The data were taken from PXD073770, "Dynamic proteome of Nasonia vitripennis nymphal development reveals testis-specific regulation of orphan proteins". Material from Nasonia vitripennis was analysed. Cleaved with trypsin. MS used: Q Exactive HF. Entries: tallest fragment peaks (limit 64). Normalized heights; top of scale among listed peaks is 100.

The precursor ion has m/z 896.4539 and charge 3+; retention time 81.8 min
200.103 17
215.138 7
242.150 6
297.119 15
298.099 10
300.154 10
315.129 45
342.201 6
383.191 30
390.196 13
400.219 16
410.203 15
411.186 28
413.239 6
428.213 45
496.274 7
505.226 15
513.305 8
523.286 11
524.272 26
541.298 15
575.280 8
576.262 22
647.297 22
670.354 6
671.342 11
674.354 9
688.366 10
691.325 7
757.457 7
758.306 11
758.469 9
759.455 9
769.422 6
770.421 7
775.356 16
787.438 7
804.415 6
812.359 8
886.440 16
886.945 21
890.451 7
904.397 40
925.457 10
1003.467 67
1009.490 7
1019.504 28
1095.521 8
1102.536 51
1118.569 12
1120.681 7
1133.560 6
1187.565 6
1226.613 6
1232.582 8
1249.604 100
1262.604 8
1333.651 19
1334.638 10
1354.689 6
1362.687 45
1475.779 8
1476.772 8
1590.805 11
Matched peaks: 691.325 = y6 | 804.415 = y7 | 1019.504 = y9 | 1118.569 = y10 | 1333.651 = y12 | 812.359 = b7 | 925.457 = b8 | 1226.613 = b11 | 1354.689 = b12 | 1095.521 = b10-H2O | 1262.604 = b23-NH3++ | 890.451 = precursor-H2O+++
Candidate peptides:
- HGNFIQDLSTLQSQVSQIQEESAK: probable, 90%
Calculated mass: 2686.3198 Da | Explained intensity: 12% | Bonds covered: 8 of 23 | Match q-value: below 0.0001 | Order not fixed by the main ion series: H1-D7, S9-L11, S13-Q14, S16-Q17, Q19-K24
Probably co-isolated: QADIIFVVEQAADNEK (2+), giving 200.103 = b2 | 315.129 = b3 | 390.196 = y3 | 428.213 = b4 | 505.226 = y4 | 541.298 = b5 | 576.262 = y5 | 647.297 = y6 | 688.366 = b6 | 775.356 = y7 | 787.438 = b7 | 904.397 = y8 | 1003.467 = y9 | 1102.536 = y10 | 1249.604 = y11 | 1362.687 = y12 | 1475.779 = y13 | 1590.805 = y14